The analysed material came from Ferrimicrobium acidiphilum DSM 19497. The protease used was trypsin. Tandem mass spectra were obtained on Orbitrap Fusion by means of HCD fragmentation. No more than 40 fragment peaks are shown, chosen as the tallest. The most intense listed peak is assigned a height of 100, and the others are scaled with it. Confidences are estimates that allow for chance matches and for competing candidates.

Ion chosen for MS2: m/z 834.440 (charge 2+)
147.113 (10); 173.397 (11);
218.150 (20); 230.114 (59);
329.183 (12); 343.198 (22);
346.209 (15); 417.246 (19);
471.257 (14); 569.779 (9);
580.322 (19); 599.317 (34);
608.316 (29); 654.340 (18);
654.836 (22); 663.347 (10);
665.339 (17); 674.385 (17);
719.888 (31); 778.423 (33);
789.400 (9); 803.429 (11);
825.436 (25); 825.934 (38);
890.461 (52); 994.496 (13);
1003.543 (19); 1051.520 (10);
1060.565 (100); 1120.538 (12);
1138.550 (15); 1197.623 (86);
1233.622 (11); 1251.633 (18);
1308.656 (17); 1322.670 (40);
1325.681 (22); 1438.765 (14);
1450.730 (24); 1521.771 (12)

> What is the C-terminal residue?
It is lysine (K).

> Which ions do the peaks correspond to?
147.113: y1 +K
218.150: y2 +A
346.209: y3 +Q
417.246: y4 +A
674.385: y7 +GSL
803.429: y8 +E
890.461: y9 +S
1003.543: y10 +I
1060.565: y11 +G
1197.623: y12 +H
599.317: y12 2+
1325.681: y13 +Q
663.347: y13 2+
1438.765: y14 +I
719.888: y14 2+
230.114: b2 +TQ
343.198: b3 +I
471.257: b4 +Q
608.316: b5 +H
665.339: b6 +G
778.423: b7 +I
994.496: b9 +SE
1051.520: b10 +G
1138.550: b11 +S
569.779: b11 2+
1251.633: b12 +L
1322.670: b13 +A
1450.730: b14 +Q
1521.771: b15 +A
329.183: y3-NH3
1308.656: y13-NH3
654.340: y13-H2O 2+
654.836: y13-NH3 2+
1120.538: b11-H2O
1233.622: b12-H2O
580.322: a5
825.436: precursor-H2O 2+
825.934: precursor-NH3 2+

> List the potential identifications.
1. TQIQHGISEGSLAQAK (firm, 99%)

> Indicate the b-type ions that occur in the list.
b2, b3, b4, b5, b6, b7, b9, b10, b11, b12, b13, b14 and b15.

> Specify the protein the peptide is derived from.
Serine/threonine phosphatase stp (stp2, A0A0D8FTE3), residues 356 to 371.

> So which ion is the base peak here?
m/z: 1060.565 | Ion: y11 | Description: the last 11 residues (GISEGSLAQAK), charge 1+

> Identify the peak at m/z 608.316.
m/z 608.316 is labelled b5, which refers to the first 5 residues (TQIQH), charge 1+.